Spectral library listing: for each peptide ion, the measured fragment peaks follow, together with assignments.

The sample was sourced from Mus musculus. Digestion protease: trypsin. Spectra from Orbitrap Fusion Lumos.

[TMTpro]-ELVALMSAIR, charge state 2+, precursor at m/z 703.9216
```
110.071;3
120.081;6
136.076;4
157.133;1
158.092;2 (y1-NH3)
159.091;3
173.128;1
175.119;12 (y1)
183.149;1
201.123;1
230.170;6
232.177;2
271.176;2 (y2-NH3)
284.197;1 (LVA internal)
288.203;1 (y2)
305.214;6 (tag ion)
323.225;3
359.226;1
388.288;2
404.283;2
406.262;2 (a1)
415.769;1
418.299;5
434.257;6 (b1)
446.272;2 (y4)
451.320;15
489.336;5
519.344;2 (a2)
531.382;2
533.326;2
547.341;5 (b2)
548.373;2
550.354;1
550.387;1
564.404;1
577.313;1 (y5)
598.388;2
646.409;6 (b3)
651.436;1
690.397;2 (y6)
717.446;12 (b4)
761.434;4 (y7)
830.530;7 (b5)
860.502;3 (y8)
899.563;3
961.570;1 (b6)
973.585;10 (y9)
1027.622;4
1030.592;1 (b7-H2O)
1048.601;1 (b7)
1101.627;4 (b8-H2O)
1126.692;4
1159.650;1
1175.663;1
1177.672;5
1225.759;2
1229.678;4
1233.692;13
1246.699;25
1249.710;100
1277.705;9
1353.817;1
1406.836;32 (precursor)
1436.859;1
```
Posterior probability: 99%